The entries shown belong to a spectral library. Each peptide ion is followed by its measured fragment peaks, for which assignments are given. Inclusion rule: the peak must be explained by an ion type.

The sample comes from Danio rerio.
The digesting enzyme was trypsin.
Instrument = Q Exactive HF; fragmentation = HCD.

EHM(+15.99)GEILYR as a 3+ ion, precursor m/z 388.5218
175.12 647 y1
249.10 104 b2-H2O
267.11 109 b2
321.15 120 y2-NH3
338.18 835 y2
396.13 148 b3-H2O
414.14 72 b3
451.27 999 y3
453.15 170 b4-H2O
564.35 202 y4
582.20 257 b5-H2O
600.20 228 b5
649.29 88 b6-CH4SO
Confidence: high

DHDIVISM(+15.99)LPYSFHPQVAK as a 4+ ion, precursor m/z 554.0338
253.09 315 b2
317.22 209 y3
368.12 417 b3
457.25 312 y8²⁺
481.20 786 b4
542.33 635 y5
580.27 999 b5
587.30 965 y10²⁺
693.35 348 b6
913.49 489 y8
Confidence: high

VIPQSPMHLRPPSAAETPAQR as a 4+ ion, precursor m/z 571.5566
175.12 62 y1
185.16 726 a2
198.12 72 PQ-CO internal
213.16 207 b2
226.12 281 PQ internal
236.14 162 y4²⁺
313.15 197 PQS internal
471.27 279 y4
510.94 61 y14³⁺
511.28 66 y14³⁺+i
514.26 68 y10²⁺
586.97 65 y16³⁺
615.98 94 y17³⁺
640.84 58 y12²⁺
691.02 714 y19³⁺
691.35 999 y19³⁺+i
697.38 82 y13²⁺
765.91 114 y14²⁺
879.96 438 y16²⁺
923.47 483 y17²⁺
987.51 90 y18²⁺
Confidence: high